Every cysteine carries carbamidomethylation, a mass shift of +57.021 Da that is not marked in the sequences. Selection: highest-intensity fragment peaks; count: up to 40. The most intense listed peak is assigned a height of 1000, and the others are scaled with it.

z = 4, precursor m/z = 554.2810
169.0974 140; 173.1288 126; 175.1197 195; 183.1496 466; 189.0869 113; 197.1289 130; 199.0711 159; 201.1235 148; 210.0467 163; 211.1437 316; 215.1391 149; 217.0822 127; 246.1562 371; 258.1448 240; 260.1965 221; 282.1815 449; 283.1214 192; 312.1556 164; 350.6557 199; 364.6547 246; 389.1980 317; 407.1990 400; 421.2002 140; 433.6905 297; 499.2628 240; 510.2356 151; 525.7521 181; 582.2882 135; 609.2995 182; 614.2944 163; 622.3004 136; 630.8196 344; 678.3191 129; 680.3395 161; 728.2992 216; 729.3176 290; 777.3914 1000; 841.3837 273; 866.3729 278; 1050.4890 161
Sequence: LPSEHNYIPIAIHDDSHQK [0.99]
Molecular formula: C98H148N28O31
Calculated monoisotopic mass: 2213.0865 Da
Error: +3.8 ppm
Explained intensity: 47%
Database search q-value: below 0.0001
Precursor neutral mass: 2213.095 Da
Order taken from the database: L1-P2, S3-N6, A11-I12, S16-K19
Peaks accounted for: a2 (183.1496); b2 (211.1437); y2-NH3 (258.1448); PIA internal (282.1815); b7++ (421.2002); y7++ (433.6905); y4 (499.2628); y9++ (525.7521); y10++ (582.2882); y5 (614.2944); y11-NH3++ (622.3004); y11++ (630.8196); b6 (678.3191); PSEHNY internal (728.2992); y6 (729.3176); b7 (841.3837); y7 (866.3729); y9 (1050.4890)

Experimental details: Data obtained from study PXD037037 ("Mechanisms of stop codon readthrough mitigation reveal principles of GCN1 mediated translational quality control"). Species in the dataset: Caenorhabditis elegans and Homo sapiens. Protein cleavage by trypsin. Instrument: Q Exactive HF; fragmentation: HCD.